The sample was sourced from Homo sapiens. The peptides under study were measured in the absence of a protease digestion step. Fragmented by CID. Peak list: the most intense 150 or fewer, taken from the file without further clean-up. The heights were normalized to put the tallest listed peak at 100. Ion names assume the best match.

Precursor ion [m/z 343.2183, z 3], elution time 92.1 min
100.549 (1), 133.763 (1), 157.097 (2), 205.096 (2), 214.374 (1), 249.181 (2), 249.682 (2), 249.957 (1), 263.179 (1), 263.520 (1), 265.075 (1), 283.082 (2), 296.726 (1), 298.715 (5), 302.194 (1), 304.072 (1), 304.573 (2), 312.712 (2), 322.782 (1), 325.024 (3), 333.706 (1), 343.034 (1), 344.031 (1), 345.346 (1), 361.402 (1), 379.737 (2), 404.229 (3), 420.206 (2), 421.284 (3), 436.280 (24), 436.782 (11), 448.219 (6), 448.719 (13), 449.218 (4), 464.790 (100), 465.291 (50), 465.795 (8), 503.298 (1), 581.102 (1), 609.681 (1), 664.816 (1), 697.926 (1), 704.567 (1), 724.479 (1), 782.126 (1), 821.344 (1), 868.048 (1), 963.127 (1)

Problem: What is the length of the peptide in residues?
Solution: Length: 9 residues.

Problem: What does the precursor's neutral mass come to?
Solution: Computed: 1026.633 Da. Method: (m/z − 1.00728) × 3.

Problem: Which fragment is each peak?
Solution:
y1 205.096
y3 404.229
y4 503.298
y6^2 379.737
y7^2 436.280
y8^2 464.790
b2 157.097
b5^2 263.179
b6^2 312.712
y7^2 isotope 436.782
y8^2 isotope 465.291
y8^2 2nd isotope 465.795

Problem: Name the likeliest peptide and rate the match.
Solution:
1) VGLRVVAKW (0.99)

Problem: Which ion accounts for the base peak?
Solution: You are looking at y8^2 at m/z 464.790, which corresponds to the last 8 residues (GLRVVAKW), charge 2+.

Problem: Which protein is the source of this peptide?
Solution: TP53-binding protein 1 (TP53BP1, Q12888), residues 1487 to 1495.

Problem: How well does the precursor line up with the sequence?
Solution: The error is -0.7 ppm relative to the theoretical m/z of 343.2186.

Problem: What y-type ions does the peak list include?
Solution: y1, y3, y4, y6, y7 and y8.